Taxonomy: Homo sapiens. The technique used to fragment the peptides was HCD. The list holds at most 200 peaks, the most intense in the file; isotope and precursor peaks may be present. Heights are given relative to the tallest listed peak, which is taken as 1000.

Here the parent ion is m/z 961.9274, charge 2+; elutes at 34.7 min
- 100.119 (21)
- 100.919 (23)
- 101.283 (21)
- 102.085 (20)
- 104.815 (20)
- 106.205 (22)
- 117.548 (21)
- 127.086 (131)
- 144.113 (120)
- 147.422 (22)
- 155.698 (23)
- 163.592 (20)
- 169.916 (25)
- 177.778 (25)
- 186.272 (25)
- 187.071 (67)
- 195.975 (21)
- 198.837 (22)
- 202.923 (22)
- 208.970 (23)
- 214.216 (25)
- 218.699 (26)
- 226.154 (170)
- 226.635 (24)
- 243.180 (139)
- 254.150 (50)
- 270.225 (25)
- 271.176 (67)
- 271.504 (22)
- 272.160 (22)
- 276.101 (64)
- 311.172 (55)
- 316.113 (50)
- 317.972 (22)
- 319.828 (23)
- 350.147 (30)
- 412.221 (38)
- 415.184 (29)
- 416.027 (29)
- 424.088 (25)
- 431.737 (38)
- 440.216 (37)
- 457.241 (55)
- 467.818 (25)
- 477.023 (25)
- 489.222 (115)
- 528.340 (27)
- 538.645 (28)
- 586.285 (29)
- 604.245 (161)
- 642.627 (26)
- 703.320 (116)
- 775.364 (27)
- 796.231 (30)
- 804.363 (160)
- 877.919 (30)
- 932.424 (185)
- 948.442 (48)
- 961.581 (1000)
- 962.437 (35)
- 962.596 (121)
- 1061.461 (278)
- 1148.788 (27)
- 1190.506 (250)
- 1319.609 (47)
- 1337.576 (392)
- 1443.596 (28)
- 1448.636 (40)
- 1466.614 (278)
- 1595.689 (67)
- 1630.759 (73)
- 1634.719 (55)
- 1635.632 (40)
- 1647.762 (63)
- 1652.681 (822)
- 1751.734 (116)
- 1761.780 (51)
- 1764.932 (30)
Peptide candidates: {"[Carbamyl]-KVGEEFEEQTVDGRPC[Carbamidomethyl]": "99%"}
PTMs: carbamylation on the N-terminus and carbamidomethylation on C16
Mass error: -3.8 ppm
Matched peaks:
m/z 144.113: a1
m/z 187.071: int. GE
m/z 243.180: a2
m/z 254.150: b2-NH3
m/z 271.176: b2
m/z 276.101: y2
m/z 311.172: b3-NH3
m/z 316.113: int. GEE
m/z 415.184: int. VGEE
m/z 440.216: b4-NH3
m/z 457.241: b4
m/z 489.222: y4
m/z 586.285: b5
m/z 604.245: y5
m/z 703.320: y6
m/z 804.363: y7
m/z 932.424: y8
m/z 1061.461: y9
m/z 1190.506: y10
m/z 1319.609: b11
m/z 1337.576: y11
m/z 1466.614: y12
m/z 1595.689: y13
m/z 1630.759: b14-NH3
m/z 1635.632: y14-NH3
m/z 1647.762: b14
m/z 1652.681: y14
m/z 1751.734: y15